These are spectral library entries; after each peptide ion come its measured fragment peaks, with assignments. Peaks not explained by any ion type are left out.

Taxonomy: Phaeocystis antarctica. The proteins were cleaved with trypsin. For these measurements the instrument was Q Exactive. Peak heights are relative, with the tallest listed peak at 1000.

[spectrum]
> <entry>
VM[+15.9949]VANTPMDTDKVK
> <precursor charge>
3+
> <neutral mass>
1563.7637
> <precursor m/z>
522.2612
• 129.1022,1000 [y1-H2O]
• 130.0861,355 [y1-NH3]
• 147.1125,499 [y1]
• 183.1126,310 [b2-CH4SO]
• 219.1154,231 [a2]
• 247.1105,830 [b2]
• 318.1479,190 [M[+15.9949]VA internal]
• 344.1263,257 [PMD internal]
• 346.1787,267 [b3]
• 374.2765,105 [y3]
• 467.2390,244 [y8++]
• 590.3492,272 [y5]
• 632.3075,109 [b6]
• 705.3743,419 [y6]
• 836.4130,345 [y7]
• 933.4620,567 [y8]
Confidence in the match: confident, 99%

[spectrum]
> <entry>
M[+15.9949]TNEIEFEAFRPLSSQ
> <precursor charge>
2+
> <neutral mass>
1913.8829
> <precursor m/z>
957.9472
• 147.0762,89 [y1]
• 185.0913,135 [b2-CH4SO]
• 201.1228,55 [LS internal]
• 215.1380,53 [EI-CO internal]
• 219.1106,67 [AF internal]
• 221.0944,72 [a2]
• 226.0809,85 [NE-H2O internal]
• 231.0802,66 [b2-H2O]
• 243.1351,59 [EI internal]
• 244.0919,129 [NE internal]
• 249.0899,532 [b2]
• 357.1765,100 [NEI internal]
• 363.1324,92 [b3]
• 428.1758,73 [b4-CH4SO]
• 464.1822,68 [a4]
• 474.1597,76 [b4-H2O]
• 492.1761,595 [b4]
• 531.2791,297 [y5]
• 687.3782,108 [y6]
• 834.4440,347 [y7]
• 905.4885,393 [y8]
• 1034.5137,407 [y9]
• 1181.5898,681 [y10]
• 1292.6173,272 [y11-H2O]
• 1310.6307,1000 [y11]
• 1423.7269,514 [y12]
• 1552.7681,227 [y13]
• 1666.7926,102 [y14]
Confidence in the match: confident, 99%